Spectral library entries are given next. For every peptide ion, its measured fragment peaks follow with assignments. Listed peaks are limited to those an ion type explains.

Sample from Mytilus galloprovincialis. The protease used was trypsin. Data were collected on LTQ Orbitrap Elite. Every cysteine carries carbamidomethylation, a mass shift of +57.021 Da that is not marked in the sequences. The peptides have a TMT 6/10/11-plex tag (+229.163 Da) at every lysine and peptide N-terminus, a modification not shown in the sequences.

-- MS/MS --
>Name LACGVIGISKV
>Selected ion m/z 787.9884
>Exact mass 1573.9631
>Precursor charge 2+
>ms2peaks
230.170=1000 [whole tag]
289.097=71 [internal ACG]
315.259=239 [a1]
343.254=440 [b1]
386.297=49 [a2]
414.291=153 [b2]
475.345=60 [y2]
562.376=319 [y3]
574.321=155 [b3]
603.349=86 [a4]
631.344=279 [b4]
675.464=37 [y4]
702.417=320 [a5]
730.413=506 [b5]
732.479=451 [y5]
843.494=289 [b6]
845.568=233 [y6]
900.514=526 [b7]
944.637=73 [y7]
1001.654=258 [y8]
1013.602=225 [b8]
1100.631=106 [b9]
1161.691=197 [y9]
1232.724=344 [y10]
Assignment confidence: 0.99

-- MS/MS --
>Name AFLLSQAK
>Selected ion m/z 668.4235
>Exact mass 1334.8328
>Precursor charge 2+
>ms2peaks
120.081=50 [imm. F]
230.170=1000 [whole tag]
273.212=197 [a1]
301.207=303 [b1]
376.276=240 [y1]
420.281=128 [a2]
429.301=36 [y2-18]
447.313=103 [y2]
448.275=384 [b2]
533.365=137 [a3]
561.359=471 [b3]
575.372=78 [y3]
646.453=58 [a4]
662.404=345 [y4]
674.444=282 [b4]
743.471=49 [b5-18]
758.454=41 [y5-17]
761.478=119 [b5]
775.488=225 [y5]
861.541=55 [a6]
871.526=62 [b6-18]
888.570=151 [y6]
889.536=83 [b6]
960.576=126 [b7]
1035.636=163 [y7]
Assignment confidence: 0.99